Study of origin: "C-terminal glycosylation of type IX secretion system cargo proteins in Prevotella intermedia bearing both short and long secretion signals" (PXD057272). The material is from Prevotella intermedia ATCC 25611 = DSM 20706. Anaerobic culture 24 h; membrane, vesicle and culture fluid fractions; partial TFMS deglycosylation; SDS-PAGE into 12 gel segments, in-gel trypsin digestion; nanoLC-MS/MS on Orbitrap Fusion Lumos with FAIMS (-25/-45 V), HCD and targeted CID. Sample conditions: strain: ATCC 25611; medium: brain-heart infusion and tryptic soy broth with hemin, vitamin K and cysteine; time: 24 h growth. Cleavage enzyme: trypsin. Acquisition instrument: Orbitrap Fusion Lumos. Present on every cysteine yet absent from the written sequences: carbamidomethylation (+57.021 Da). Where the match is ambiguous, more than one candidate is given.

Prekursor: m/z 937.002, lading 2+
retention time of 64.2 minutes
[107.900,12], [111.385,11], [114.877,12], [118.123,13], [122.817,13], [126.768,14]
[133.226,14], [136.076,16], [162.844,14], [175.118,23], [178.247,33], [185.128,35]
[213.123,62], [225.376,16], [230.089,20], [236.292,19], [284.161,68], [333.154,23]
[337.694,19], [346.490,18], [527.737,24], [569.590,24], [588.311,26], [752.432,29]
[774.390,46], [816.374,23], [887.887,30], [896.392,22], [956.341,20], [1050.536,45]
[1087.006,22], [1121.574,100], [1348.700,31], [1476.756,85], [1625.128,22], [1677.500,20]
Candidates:
- [+42.0106]-GLAIGANIAYLWGNLER (prob. 80%)
- another sequence or form (prob. 20%)
Identified fragments:
175.118: y1
588.311: y5
774.390: y6
1050.536: y8
1121.574: y9
1348.700: y11
1476.756: y13
213.123: b2
284.161: b3
752.432: b8
185.128: a2
136.076: Y immonium